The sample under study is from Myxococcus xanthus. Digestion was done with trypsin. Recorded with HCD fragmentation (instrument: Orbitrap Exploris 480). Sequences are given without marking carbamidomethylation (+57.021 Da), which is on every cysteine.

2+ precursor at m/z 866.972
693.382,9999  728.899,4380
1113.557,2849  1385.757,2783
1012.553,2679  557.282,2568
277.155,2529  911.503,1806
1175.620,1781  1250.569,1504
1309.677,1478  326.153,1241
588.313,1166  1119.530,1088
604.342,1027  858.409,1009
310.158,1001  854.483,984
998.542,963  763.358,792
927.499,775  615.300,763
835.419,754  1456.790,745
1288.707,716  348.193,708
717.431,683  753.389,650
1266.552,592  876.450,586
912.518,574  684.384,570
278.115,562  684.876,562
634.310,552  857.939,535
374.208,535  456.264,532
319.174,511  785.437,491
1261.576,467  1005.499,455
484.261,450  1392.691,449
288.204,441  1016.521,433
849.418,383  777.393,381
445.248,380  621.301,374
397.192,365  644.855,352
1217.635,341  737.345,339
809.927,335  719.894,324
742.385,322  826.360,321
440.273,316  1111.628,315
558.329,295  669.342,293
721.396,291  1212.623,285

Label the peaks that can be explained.
288.204 [y2], 604.342 [y6], 717.431 [y7], 854.483 [y8], 911.503 [y9], 1012.553 [y10], 1175.620 [y11], 588.313 [y11^2], 1288.707 [y12], 644.855 [y12^2], 1385.757 [y13], 693.382 [y13^2], 1456.790 [y14], 728.899 [y14^2], 785.437 [y15^2], 277.155 [b2], 348.193 [b3], 445.248 [b4], 558.329 [b5], 721.396 [b6], 1016.521 [b9], 719.894 [y14-H2O^2], 374.208 [int PLY]

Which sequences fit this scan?
1) YLAPLYTGHLSAASLR - high

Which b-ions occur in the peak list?
b2, b3, b4, b5, b6 and b9.

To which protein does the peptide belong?
Acetyltransferase, GNAT family (MXAN_5851, Q1D035), residues 357 to 372.

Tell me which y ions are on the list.
y2, y6, y7, y8, y9, y10, y11, y12, y13, y14 and y15.